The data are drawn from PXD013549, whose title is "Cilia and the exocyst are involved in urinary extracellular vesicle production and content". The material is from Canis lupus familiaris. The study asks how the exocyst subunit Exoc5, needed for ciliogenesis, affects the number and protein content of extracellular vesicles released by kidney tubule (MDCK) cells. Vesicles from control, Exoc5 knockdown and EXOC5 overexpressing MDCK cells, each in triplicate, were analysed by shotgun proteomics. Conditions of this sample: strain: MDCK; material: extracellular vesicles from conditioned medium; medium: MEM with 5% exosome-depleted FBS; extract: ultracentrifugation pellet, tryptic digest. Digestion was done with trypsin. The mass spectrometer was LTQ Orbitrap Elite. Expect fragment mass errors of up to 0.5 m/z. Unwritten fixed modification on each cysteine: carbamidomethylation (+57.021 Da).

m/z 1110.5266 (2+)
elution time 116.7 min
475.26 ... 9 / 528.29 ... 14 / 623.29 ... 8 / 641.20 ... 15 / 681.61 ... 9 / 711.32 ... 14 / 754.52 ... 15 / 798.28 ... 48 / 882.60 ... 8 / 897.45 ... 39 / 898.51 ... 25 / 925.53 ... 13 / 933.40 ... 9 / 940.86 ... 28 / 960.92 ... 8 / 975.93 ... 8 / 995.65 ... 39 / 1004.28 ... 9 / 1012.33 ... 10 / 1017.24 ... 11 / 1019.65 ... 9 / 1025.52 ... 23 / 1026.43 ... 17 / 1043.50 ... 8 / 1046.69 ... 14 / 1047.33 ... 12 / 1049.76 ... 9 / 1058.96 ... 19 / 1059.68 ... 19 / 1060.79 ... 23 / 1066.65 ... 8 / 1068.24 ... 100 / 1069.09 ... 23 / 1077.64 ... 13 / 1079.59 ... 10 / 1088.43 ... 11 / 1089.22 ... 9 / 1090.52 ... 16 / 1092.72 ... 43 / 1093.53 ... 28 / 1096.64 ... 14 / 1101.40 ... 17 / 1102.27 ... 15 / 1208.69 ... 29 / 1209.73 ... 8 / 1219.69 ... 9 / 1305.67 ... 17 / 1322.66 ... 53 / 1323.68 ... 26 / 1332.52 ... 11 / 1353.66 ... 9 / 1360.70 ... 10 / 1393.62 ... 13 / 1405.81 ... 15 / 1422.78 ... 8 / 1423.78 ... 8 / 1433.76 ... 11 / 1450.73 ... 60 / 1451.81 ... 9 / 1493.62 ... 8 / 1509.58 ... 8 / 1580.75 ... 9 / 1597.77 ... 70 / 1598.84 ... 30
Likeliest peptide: YSATTVFGANTPIVSCNFDR
Chance of being right: 90%
Share of listed intensity explained: 41%
Cleavages seen: 8 of 19
Source protein: Myoferlin (MYOF, A0A8C0N0J5)
Taxon: Canis lupus
Residues whose order the peaks leave open: Y1-V6, T11-I13, C16-R20
Fragment ions: 623.29 = b6+ | 711.32 = y5+ | 798.28 = y6+ | 897.45 = y7+ | 898.51 = b9+ | 1090.52 = y9-NH3+ | 1096.64 = b11-NH3+ | 1208.69 = y10+ | 1209.73 = y10+ iso1 | 1305.67 = b13-H2O+ or y11-NH3+ | 1322.66 = y11+ | 1393.62 = y12+ | 1405.81 = b14-NH3+ | 1422.78 = b14+ | 1423.78 = b14+ iso1 | 1450.73 = y13+ | 1451.81 = y13+ iso1 | 1580.75 = y14-NH3+ | 1597.77 = y14+ | 1598.84 = y14+ iso1